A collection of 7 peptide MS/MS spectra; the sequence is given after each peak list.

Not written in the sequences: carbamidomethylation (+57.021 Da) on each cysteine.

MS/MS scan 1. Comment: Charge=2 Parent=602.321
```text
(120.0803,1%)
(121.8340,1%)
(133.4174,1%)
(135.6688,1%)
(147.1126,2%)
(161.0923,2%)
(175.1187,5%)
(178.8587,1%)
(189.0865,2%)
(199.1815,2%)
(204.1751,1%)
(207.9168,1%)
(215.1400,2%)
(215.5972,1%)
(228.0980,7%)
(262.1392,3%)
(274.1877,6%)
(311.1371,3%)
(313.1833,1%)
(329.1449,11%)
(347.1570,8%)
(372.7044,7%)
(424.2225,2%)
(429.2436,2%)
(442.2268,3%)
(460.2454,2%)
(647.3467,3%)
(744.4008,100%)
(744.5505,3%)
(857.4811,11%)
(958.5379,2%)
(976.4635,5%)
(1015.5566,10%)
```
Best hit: TSGTLPSGNTLR
Match probability: 99%
Bonds covered: 6 of 11 | Residues whose order the peaks leave open: T1-S2, S7-L11
Assignments:
744.4008 → y7
857.4811 → y8
329.1449 → b4-H2O
1015.5566 → y10
347.1570 → b4
372.7044 → y7++
228.0980 → b3-H2O
175.1187 → y1
647.3467 → y6
442.2268 → b5-H2O
189.0865 → b2
958.5379 → y9
161.0923 → a2
460.2454 → b5
429.2436 → y8++
215.1400 → int(TL)

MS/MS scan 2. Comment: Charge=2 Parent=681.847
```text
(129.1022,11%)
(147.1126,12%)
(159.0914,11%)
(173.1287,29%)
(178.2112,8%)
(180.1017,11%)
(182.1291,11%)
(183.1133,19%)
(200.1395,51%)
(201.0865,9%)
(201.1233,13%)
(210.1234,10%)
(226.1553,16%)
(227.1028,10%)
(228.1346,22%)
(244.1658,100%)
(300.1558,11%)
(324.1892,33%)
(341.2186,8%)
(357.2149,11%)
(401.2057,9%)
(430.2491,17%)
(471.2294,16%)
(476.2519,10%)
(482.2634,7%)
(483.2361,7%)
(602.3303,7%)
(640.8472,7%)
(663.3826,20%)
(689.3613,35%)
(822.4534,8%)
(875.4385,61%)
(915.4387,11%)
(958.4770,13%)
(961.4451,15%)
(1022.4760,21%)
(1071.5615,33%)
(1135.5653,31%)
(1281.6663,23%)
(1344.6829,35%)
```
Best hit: QVLM(ox)WSATWPK
Match probability: 99%
Bonds covered: 8 of 10 | Residues whose order the peaks leave open: Q1-V2, A7-T8
Assignments:
244.1658 → y2
875.4385 → y7
200.1395 → a2
689.3613 → y6
1071.5615 → y9-CH4SO
324.1892 → b3-NH3
1135.5653 → y9
228.1346 → b2
1022.4760 → y8
430.2491 → y3
226.1553 → y2-H2O
471.2294 → b4-NH3
958.4770 → y8-CH4SO
147.1126 → y1
159.0914 → W immonium
915.4387 → b8-H2O
129.1022 → y1-H2O
210.1234 → b2-H2O
341.2186 → b3
602.3303 → y5

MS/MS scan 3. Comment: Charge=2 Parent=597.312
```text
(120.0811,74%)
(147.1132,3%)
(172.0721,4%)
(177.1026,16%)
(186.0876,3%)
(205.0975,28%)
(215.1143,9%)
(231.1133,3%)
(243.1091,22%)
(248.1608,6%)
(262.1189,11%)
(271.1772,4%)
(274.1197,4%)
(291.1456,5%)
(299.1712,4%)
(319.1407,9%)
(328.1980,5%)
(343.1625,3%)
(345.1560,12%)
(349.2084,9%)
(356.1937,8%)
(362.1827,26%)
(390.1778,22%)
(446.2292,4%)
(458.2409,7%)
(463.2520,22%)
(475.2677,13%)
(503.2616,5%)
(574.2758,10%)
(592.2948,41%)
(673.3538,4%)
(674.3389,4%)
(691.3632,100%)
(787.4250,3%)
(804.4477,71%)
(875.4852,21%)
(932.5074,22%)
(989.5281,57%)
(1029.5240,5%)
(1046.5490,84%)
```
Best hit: FGGGAIVENTTK
Match probability: 99%
Bonds covered: 11 of 11 | Organism: Trichoplusia ni | Residues whose order the peaks leave open: none
Assignments:
691.3632 → y6
1046.5490 → y11
120.0811 → F immonium
804.4477 → y7
989.5281 → y10
592.2948 → y5
205.0975 → b2
362.1827 → a5
932.5074 → y9
463.2520 → y4
390.1778 → b5
243.1091 → int(GGGA)
875.4852 → y8
177.1026 → a2
475.2677 → a6
262.1189 → b3
349.2084 → y3
319.1407 → b4
458.2409 → y9-NH3++
248.1608 → y2
1029.5240 → y11-NH3
503.2616 → b6
291.1456 → a4
674.3389 → y6-NH3
299.1712 → int(GGAI)
172.0721 → int(GGG)
673.3538 → y6-H2O
446.2292 → y4-NH3
787.4250 → y7-NH3
147.1132 → y1
343.1625 → int(VEN)
186.0876 → int(GGA)

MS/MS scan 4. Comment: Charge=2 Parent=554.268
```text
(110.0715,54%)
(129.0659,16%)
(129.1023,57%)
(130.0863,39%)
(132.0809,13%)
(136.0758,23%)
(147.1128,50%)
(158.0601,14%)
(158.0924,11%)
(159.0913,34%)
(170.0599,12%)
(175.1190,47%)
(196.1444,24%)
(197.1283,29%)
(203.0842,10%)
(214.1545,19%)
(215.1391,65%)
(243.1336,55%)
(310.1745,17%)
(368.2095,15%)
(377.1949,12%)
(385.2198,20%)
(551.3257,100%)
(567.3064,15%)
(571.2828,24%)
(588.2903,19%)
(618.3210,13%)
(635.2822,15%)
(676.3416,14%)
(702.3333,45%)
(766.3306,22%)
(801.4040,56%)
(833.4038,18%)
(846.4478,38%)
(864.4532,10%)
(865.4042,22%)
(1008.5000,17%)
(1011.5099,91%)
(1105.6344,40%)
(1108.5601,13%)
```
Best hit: LEVNM(ox)QAMR
Match probability: 98%
Bonds covered: 4 of 8 | Residues whose order the peaks leave open: L1-E2, N4-Q6, A7-M8
Assignments:
215.1391 → a2
801.4040 → y7-CH4SO
243.1336 → b2
175.1190 → y1
702.3333 → y6-CH4SO
766.3306 → y6
865.4042 → y7
588.2903 → y5-CH4SO
377.1949 → y3
158.0924 → y1-NH3

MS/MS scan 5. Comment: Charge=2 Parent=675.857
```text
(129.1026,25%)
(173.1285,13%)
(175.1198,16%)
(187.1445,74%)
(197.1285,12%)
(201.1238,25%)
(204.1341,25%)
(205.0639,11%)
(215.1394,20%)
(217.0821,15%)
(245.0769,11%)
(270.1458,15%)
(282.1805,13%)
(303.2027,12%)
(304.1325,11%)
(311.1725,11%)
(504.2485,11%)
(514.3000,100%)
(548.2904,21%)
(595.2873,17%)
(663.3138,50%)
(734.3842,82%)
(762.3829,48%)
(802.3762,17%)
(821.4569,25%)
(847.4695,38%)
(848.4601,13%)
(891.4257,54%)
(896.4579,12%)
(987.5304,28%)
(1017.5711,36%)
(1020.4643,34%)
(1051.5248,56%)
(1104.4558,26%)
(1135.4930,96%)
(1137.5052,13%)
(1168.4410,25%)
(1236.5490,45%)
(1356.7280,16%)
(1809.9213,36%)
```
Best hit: LSVGM(ox)IGYPNVGK
Match probability: 99%
Bonds covered: 7 of 12 | Residues whose order the peaks leave open: L1-S2, G4-M5, G7-Y8, P9-N10, G12-K13
Assignments:
514.3000 → y5
734.3842 → y7
1051.5248 → y10
847.4695 → y8
987.5304 → y10-CH4SO
129.1026 → y1-H2O
201.1238 → b2
204.1341 → y2
282.1805 → b3-H2O
173.1285 → a2
303.2027 → y3
311.1725 → int(PNV)
304.1325 → int(VGM(ox))
504.2485 → b5

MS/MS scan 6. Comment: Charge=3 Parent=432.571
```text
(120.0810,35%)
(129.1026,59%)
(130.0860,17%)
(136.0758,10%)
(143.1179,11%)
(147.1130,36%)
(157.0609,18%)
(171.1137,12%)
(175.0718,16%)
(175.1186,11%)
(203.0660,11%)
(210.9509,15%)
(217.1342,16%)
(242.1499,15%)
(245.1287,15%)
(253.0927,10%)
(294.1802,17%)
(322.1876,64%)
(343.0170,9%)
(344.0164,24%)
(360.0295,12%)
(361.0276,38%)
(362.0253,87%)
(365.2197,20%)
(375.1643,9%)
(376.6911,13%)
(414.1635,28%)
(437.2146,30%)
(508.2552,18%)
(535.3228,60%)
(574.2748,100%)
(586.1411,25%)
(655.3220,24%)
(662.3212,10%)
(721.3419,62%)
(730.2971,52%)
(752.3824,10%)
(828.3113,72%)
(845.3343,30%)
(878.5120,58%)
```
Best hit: SDSKPFVGLAFK
Match probability: 99%
Bonds covered: 7 of 11 | Organism: Trichoplusia ni | Residues whose order the peaks leave open: S1-D2, S3-K4, P5-F6, G8-L9
Assignments:
535.3228 → y5
129.1026 → y1-H2O
878.5120 → y8
147.1130 → y1
120.0810 → F immonium
365.2197 → y3
294.1802 → y2
130.0860 → y1-NH3
175.0718 → a2
242.1499 → int(GLA)
203.0660 → b2
662.3212 → b6

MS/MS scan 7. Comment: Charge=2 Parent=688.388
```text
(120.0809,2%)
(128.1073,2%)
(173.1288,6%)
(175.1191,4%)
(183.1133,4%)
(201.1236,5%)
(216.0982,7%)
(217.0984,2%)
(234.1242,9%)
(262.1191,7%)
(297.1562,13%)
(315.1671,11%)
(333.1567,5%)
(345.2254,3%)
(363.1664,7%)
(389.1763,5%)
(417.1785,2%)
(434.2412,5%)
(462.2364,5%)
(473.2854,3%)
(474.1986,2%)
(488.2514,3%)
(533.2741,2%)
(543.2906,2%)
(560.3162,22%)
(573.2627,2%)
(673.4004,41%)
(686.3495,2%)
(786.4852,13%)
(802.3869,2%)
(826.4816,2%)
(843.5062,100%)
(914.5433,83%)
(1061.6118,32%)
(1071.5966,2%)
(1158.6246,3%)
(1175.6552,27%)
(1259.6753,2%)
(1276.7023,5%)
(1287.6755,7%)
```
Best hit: VTNFAGIISQGLR
Match probability: 99%
Bonds covered: 11 of 12 | Organism: Trichoplusia ni | Residues whose order the peaks leave open: G11-L12
Assignments:
843.5062 → y8
914.5433 → y9
673.4004 → y6
1061.6118 → y10
1175.6552 → y11
560.3162 → y5
297.1562 → b3-H2O
786.4852 → y7
315.1671 → b3
234.1242 → int(NF-CO)
216.0982 → int(TN)
363.1664 → int(TNF)
262.1191 → int(NF)
173.1288 → a2
201.1236 → b2
333.1567 → int(NFA)
434.2412 → a4
1276.7023 → y12
462.2364 → b4
183.1133 → b2-H2O
175.1191 → y1
345.2254 → y3
473.2854 → y4
1158.6246 → y11-NH3
120.0809 → F immonium
826.4816 → y8-NH3
543.2906 → y5-NH3
686.3495 → b7-NH3
533.2741 → b5
1259.6753 → y12-NH3
573.2627 → b6-NH3

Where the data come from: Organisms in this study: Spodoptera frugiperda and Trichoplusia ni. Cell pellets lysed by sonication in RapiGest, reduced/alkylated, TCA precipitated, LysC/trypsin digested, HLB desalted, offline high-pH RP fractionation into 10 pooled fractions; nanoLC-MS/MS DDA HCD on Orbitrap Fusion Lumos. The protease used was trypsin. Note that fragments of known charge are reported as if singly charged.